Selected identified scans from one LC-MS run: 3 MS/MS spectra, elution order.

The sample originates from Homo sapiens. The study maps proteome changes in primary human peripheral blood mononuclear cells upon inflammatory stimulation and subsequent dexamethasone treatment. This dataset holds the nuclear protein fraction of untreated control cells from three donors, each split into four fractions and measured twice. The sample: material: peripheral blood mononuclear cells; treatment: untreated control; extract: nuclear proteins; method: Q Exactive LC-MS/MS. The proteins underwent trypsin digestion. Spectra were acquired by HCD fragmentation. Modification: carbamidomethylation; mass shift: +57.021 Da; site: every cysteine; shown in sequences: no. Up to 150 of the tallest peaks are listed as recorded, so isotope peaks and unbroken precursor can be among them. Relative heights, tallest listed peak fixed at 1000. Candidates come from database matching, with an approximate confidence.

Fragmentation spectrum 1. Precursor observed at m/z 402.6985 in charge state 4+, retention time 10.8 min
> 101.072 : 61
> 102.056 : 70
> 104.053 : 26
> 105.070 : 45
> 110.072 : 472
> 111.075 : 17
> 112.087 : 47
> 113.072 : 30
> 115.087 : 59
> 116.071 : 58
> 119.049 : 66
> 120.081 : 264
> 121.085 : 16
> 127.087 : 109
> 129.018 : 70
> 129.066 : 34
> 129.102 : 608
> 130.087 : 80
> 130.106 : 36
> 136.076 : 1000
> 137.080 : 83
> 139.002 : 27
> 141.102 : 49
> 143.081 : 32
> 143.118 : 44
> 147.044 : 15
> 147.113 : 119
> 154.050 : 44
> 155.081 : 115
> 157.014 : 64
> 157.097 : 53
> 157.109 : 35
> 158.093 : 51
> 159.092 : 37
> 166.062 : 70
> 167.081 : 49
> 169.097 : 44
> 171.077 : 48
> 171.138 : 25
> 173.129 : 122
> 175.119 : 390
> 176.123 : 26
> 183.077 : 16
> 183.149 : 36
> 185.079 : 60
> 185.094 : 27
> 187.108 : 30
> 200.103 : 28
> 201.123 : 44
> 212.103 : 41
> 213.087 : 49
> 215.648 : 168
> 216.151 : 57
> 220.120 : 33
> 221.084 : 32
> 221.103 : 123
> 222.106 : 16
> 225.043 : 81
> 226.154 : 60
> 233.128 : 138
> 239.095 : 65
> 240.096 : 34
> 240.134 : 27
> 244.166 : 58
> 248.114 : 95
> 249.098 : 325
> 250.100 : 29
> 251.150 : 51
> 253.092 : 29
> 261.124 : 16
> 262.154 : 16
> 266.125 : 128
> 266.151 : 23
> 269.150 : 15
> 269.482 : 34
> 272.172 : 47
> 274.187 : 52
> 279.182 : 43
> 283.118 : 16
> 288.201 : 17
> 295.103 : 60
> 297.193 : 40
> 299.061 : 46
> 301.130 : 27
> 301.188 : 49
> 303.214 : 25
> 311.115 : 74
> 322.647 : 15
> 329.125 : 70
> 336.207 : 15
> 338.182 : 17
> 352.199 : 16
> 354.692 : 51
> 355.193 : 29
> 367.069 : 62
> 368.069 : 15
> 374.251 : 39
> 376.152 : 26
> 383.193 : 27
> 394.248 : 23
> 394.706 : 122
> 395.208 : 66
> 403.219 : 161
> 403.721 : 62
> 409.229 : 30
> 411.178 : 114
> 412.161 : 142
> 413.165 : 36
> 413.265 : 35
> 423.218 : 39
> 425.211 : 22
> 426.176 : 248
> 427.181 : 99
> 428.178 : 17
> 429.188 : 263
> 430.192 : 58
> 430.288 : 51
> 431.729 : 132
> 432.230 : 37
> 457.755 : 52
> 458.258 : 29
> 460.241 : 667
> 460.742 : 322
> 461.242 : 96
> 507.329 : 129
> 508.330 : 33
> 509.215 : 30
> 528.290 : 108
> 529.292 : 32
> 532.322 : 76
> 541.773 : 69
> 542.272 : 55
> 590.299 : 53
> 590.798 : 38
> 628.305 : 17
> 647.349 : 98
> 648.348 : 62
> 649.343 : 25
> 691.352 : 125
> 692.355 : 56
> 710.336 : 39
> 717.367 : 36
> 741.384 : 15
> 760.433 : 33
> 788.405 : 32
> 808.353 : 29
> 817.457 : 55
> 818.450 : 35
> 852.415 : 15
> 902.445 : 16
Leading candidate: QHYPYGGPYDRVR, 0.99
Formula: C73H102N22O20
Taxon: Homo sapiens
Peak labels: 101.072 (a(1)), 110.072 (imm. H), 111.075 (imm. H isotope), 112.087 (imm. R-NH3), 127.087 (internal GP-CO), 136.076 (imm. Y), 137.080 (imm. Y isotope), 155.081 (internal GP), 157.109 (y(1)-H2O), 158.093 (y(1)-NH3), 175.119 (y(1)), 176.123 (y(1) isotope), 212.103 (internal GGP), 215.648 (y(3)²⁺), 216.151 (y(3)²⁺ isotope), 233.128 (internal YP-CO), 248.114 (b(2)-H2O), 249.098 (b(2)-NH3), 250.100 (b(2)-NH3 isotope), 261.124 (internal YP), 266.125 (b(2)), 269.150 (y(6)³⁺), 274.187 (y(2)), 301.130 (internal HY), 354.692 (y(5)²⁺), 355.193 (y(5)²⁺ isotope), 376.152 (internal PYD), 394.706 (y(6)-NH3²⁺), 395.208 (y(6)-NH3²⁺ isotope), 411.178 (b(3)-H2O), 412.161 (b(3)-NH3), 413.165 (b(3)-NH3 isotope), 413.265 (y(3)-NH3), 423.218 (y(7)-NH3²⁺), 429.188 (b(3)), 430.192 (b(3) isotope), 430.288 (y(3)), 431.729 (y(7)²⁺), 432.230 (y(7)²⁺ isotope), 460.241 (y(8)²⁺), 460.742 (y(8)²⁺ isotope), 461.242 (y(8)²⁺ 2nd isotope), 509.215 (b(4)-NH3), 528.290 (y(4)-NH3), 529.292 (y(4)-NH3 isotope), 541.773 (y(9)²⁺), 542.272 (y(9)²⁺ isotope), 590.299 (y(10)²⁺), 590.798 (y(10)²⁺ isotope), 691.352 (y(5)-NH3), 692.355 (y(5)-NH3 isotope), 788.405 (y(6)-NH3), 902.445 (y(8)-NH3)

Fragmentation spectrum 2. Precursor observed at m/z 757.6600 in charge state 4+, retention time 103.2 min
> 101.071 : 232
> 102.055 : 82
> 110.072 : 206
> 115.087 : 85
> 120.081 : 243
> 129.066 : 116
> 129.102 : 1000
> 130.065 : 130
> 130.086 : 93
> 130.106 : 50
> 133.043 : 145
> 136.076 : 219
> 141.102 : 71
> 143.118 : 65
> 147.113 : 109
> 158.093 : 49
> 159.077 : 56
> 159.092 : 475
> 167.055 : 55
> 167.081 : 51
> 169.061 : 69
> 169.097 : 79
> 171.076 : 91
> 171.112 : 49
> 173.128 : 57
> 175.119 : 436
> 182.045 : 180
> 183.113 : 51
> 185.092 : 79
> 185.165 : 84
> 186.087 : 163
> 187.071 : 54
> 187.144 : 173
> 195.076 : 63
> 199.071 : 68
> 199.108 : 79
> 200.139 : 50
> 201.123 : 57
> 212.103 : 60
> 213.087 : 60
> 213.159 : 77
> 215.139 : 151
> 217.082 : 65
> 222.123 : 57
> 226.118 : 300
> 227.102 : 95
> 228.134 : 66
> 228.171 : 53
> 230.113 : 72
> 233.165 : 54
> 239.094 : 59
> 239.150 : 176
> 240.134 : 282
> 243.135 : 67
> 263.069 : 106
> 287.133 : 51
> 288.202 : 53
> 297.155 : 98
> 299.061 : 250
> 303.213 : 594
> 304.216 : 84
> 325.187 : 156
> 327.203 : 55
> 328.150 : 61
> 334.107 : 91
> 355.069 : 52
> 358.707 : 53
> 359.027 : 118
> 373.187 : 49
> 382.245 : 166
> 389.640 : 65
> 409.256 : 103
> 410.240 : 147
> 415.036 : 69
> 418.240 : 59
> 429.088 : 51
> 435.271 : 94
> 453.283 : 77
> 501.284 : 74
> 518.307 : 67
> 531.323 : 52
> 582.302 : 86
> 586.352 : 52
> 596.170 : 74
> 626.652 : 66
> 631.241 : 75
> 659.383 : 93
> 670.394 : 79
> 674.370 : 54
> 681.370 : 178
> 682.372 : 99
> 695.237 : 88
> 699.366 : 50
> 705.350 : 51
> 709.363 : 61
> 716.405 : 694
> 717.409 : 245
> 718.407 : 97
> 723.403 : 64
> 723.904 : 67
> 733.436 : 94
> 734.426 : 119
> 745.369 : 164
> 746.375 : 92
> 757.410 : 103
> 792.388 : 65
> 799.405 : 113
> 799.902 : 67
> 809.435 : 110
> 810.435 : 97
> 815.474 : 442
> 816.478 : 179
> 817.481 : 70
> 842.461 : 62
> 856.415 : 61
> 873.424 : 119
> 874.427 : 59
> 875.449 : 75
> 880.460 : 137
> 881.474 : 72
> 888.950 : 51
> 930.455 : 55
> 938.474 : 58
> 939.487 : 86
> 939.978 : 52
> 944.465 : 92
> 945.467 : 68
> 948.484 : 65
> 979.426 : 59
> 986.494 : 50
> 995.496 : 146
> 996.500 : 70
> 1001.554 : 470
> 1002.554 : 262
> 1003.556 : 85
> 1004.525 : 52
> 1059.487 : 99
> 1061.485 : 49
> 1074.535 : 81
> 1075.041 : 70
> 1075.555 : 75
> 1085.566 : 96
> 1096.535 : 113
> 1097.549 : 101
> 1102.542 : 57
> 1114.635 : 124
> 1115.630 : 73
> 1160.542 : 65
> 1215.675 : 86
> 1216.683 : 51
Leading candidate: QKGLPQVKPETASVCSTTLWVGQLDKR with an M+1 precursor, 0.90
Formula: C132H220N38O41S
Taxon: Homo sapiens
Peak labels: 101.071 (a(1)), 102.055 (imm. E), 120.081 (b(2)-H2O²⁺), 133.043 (imm. C(cam)), 158.093 (y(1)-NH3), 159.092 (imm. W), 175.119 (y(1)), 239.150 (b(2)-H2O), 240.134 (b(2)-NH3), 297.155 (b(3)-NH3), 303.213 (y(2)), 304.216 (y(2) isotope), 325.187 (internal PQV), 328.150 (internal PET), 358.707 (y(6)²⁺), 409.256 (b(4)-H2O), 410.240 (b(4)-NH3), 418.240 (y(3)), 453.283 (internal PQVK), 501.284 (y(8)²⁺), 531.323 (y(4)), 659.383 (y(5)), 674.370 (b(13)-NH3²⁺), 716.405 (y(6)), 717.409 (y(6) isotope), 718.407 (y(6) 2nd isotope), 723.403 (b(14)-H2O²⁺), 723.904 (b(14)-NH3²⁺), 733.436 (b(7)-H2O), 734.426 (b(7)-NH3), 757.410 (precursor⁴⁺), 815.474 (y(7)), 816.478 (y(7) isotope), 817.481 (y(7) 2nd isotope), 875.449 (y(15)²⁺), 948.484 (b(18)-NH3²⁺), 1001.554 (y(8)), 1002.554 (y(8) isotope), 1003.556 (y(8) 2nd isotope), 1004.525 (b(19)-H2O²⁺), 1074.535 (y(19)²⁺), 1075.041 (y(19)²⁺ isotope), 1114.635 (y(9)), 1115.630 (y(9) isotope), 1215.675 (y(10)), 1216.683 (y(10) isotope)

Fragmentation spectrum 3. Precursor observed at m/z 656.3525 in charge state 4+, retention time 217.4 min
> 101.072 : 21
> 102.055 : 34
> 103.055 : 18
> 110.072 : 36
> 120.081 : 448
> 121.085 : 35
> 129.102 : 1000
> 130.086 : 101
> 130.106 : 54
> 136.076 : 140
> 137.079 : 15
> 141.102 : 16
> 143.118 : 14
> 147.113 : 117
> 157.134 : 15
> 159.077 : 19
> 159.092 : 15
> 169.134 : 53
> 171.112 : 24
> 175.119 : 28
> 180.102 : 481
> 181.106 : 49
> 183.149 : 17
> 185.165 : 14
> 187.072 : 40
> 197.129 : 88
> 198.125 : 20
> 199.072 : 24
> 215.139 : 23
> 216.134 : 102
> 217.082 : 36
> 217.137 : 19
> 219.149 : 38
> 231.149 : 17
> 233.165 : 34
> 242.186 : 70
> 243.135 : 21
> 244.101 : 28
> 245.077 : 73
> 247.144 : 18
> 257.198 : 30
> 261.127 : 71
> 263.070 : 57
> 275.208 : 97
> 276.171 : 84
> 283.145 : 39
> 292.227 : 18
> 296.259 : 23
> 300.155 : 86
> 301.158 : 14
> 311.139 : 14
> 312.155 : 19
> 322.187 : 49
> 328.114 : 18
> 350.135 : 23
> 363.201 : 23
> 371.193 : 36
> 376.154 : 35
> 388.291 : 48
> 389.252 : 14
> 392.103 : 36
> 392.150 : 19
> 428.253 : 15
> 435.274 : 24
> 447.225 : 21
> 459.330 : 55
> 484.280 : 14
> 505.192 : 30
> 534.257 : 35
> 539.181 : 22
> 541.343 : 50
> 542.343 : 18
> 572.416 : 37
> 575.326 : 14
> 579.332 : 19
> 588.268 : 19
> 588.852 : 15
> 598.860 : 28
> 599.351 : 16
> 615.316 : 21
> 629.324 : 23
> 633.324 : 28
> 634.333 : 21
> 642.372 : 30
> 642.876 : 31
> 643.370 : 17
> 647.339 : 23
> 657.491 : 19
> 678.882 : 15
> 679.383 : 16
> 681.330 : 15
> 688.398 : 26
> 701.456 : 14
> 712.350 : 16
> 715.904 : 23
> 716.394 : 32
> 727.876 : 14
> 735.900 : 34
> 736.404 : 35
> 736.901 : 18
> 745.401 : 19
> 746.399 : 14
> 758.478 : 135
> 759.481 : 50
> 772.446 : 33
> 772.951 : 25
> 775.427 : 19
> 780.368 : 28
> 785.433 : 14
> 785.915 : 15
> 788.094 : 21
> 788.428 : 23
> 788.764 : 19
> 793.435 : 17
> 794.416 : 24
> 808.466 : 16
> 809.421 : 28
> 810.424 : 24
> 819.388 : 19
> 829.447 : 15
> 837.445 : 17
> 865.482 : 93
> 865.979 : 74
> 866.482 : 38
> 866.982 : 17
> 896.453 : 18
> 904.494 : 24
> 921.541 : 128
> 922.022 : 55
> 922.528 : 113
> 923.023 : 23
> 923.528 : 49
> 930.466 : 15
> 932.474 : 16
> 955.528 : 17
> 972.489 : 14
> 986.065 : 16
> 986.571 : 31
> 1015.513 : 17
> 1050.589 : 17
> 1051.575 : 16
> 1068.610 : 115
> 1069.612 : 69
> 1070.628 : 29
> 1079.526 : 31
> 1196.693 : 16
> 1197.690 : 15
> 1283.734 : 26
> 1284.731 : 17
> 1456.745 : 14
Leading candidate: LM(+15.99)DEFKIGELFSKFYGELALKK, 0.99
Formula: C124H192N26O34S
Taxon: Homo sapiens
Peak labels: 102.055 (imm. E), 120.081 (imm. F), 121.085 (imm. F isotope), 129.102 (y(1)-H2O), 130.086 (y(1)-NH3), 130.106 (y(1)-H2O isotope), 136.076 (imm. Y), 137.079 (imm. Y isotope), 147.113 (y(1)), 197.129 (b(2)-CH4SO), 257.198 (y(2)-H2O), 261.127 (b(2)), 275.208 (y(2)), 300.155 (internal IGE), 301.158 (internal IGE isotope), 312.155 (b(3)-CH4SO), 350.135 (internal YGE), 363.201 (internal FSK), 371.193 (internal GELA), 376.154 (b(3)), 388.291 (y(3)), 389.252 (internal FKI), 428.253 (internal KIGE), 447.225 (b(7)²⁺), 459.330 (y(4)), 505.192 (b(4)), 539.181 (internal M(+15.99)DEF), 572.416 (y(5)), 588.268 (b(5)-CH4SO), 598.860 (y(10)²⁺), 642.372 (y(11)²⁺), 642.876 (y(11)²⁺ isotope), 701.456 (y(6)), 715.904 (y(12)²⁺), 758.478 (y(7)), 759.481 (y(7) isotope), 772.446 (y(13)²⁺), 772.951 (y(13)²⁺ isotope), 780.368 (b(6)), 788.094 (y(20)³⁺), 788.428 (y(20)³⁺ isotope), 788.764 (y(20)³⁺ 2nd isotope), 829.447 (b(7)-CH4SO), 865.482 (y(15)²⁺), 865.979 (y(15)²⁺ isotope), 866.482 (y(15)²⁺ 2nd isotope), 866.982 (y(15)²⁺ 3rd isotope), 921.541 (y(8)), 922.022 (y(16)²⁺), 922.528 (y(16)²⁺ isotope), 923.023 (y(16)²⁺ 2nd isotope), 923.528 (y(16)²⁺ 3rd isotope), 986.065 (y(17)²⁺), 986.571 (y(17)²⁺ isotope), 1015.513 (b(9)-CH4SO), 1050.589 (y(9)-H2O), 1051.575 (y(9)-NH3), 1068.610 (y(9)), 1069.612 (y(9) isotope), 1196.693 (y(10)), 1197.690 (y(10) isotope), 1283.734 (y(11)), 1284.731 (y(11) isotope)